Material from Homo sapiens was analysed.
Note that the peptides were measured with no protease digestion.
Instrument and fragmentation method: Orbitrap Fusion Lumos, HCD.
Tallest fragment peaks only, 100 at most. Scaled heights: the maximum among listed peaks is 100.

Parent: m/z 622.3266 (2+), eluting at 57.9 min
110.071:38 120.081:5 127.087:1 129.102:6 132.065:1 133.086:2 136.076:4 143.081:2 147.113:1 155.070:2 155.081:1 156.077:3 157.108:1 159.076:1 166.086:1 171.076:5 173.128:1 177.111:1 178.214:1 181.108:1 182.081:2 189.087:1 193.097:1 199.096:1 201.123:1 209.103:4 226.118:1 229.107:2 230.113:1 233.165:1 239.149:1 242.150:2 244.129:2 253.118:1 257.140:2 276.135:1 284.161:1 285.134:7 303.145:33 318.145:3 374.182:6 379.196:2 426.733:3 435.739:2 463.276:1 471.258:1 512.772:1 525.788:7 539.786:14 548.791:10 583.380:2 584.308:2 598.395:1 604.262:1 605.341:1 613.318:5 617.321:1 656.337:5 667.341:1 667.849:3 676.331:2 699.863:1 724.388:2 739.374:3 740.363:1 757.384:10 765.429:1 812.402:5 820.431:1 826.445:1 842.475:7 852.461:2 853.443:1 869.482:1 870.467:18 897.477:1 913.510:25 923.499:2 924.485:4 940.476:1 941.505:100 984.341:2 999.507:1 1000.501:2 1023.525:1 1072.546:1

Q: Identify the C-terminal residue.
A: Phenylalanine (F).

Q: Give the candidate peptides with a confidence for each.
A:
1. RQIEETLAHF: 99%

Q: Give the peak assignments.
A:
- y1, 166.086
- y2, 303.145
- y3, 374.182
- b5, 656.337
- b6, 757.384
- b6^2+, 379.196
- b7, 870.467
- b7^2+, 435.739
- b8, 941.505
- b8^2+, 471.258
- b9^2+, 539.786
- y2-H2O, 285.134
- b6-H2O, 739.374
- b6-NH3, 740.363
- b7-H2O, 852.461
- b7-NH3, 853.443
- b7-H2O^2+, 426.733
- b8-H2O, 923.499
- b8-NH3, 924.485
- a7, 842.475
- a8, 913.510
- prec-H2O^2+, 613.318
- internal AH-CO, 181.108
- internal AH, 209.103
- internal QI, 242.150
- imm H, 110.071
- imm F, 120.081

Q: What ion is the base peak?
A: At m/z 941.505: b8, corresponding to the first 8 residues (RQIEETLA), charge 1+.

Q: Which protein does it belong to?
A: Hexokinase-1 (HK1, P19367), residues 468 to 477.

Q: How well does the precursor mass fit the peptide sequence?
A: By calculation the m/z is 622.3251, which means an error of +2.4 ppm.